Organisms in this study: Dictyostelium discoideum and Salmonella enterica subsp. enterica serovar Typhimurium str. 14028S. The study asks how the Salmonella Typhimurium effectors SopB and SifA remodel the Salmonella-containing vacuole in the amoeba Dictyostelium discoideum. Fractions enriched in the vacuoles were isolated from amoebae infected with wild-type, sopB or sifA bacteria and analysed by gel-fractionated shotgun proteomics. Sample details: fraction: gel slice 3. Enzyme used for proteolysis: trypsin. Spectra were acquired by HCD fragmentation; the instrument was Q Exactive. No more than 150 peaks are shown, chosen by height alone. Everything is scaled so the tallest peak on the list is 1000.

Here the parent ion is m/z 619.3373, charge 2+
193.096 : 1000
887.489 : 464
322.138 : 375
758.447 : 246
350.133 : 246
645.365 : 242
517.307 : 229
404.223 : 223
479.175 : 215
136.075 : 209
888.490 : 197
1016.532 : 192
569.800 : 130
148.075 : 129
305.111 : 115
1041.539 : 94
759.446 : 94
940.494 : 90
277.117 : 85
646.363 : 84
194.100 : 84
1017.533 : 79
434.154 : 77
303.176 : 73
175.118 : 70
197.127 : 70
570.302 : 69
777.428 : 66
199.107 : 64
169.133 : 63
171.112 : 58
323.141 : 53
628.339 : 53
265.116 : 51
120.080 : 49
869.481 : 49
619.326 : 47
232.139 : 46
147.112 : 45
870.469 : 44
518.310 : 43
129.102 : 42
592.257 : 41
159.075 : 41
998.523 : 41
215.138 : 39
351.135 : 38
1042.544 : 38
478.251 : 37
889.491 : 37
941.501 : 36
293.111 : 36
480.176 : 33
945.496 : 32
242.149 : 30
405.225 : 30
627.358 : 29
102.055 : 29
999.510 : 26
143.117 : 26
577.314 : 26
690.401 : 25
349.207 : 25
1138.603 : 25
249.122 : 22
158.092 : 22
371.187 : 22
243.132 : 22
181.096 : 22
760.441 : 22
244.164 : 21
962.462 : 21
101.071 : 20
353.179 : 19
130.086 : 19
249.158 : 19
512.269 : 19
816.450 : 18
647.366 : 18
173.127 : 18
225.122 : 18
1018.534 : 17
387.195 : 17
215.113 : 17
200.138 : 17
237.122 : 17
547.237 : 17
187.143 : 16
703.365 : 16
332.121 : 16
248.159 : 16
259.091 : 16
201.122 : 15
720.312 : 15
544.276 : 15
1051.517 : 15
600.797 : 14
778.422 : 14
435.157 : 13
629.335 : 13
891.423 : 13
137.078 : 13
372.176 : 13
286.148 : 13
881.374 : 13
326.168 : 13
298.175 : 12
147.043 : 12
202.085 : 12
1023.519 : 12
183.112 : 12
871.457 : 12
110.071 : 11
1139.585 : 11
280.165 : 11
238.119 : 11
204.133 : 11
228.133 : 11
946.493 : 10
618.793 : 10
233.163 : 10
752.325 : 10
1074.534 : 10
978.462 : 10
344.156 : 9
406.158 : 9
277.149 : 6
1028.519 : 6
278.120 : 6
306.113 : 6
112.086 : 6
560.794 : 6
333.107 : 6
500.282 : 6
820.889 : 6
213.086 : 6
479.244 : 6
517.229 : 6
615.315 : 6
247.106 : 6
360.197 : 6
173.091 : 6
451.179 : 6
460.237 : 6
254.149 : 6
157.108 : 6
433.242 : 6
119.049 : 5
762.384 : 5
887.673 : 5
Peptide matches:
#1 VPTYSLVETTK [almost certain, 99%]
Modifications: none; Calculated monoisotopic mass: 1236.6602 Da; Mass error: -0.1 ppm; Intensity explained: 16%; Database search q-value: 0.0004; From protein: Uncharacterized protein (DDB_G0271480, Q55B15); Position in protein: 418-428; Protein's organism: Dictyostelium discoideum; Stretches of unproven order: none
Identified fragments:
102.055  imm. E
129.102  y(1)-H2O
130.086  y(1)-NH3
136.075  imm. Y
137.078  imm. Y M+1
147.112  y(1)
169.133  a(2)
197.127  b(2)
248.159  y(2)
280.165  b(3)-H2O
298.175  b(3)
349.207  y(3)
460.237  y(4)-H2O
478.251  y(4)
512.269  y(9)-H2O(2+)
560.794  y(10)-H2O(2+)
569.800  y(10)(2+)
570.302  y(10)(2+) M+1
577.314  y(5)
690.401  y(6)
777.428  y(7)
871.457  b(8)-H2O
940.494  y(8)
941.501  y(8) M+1
1041.539  y(9)
1042.544  y(9) M+1
1138.603  y(10)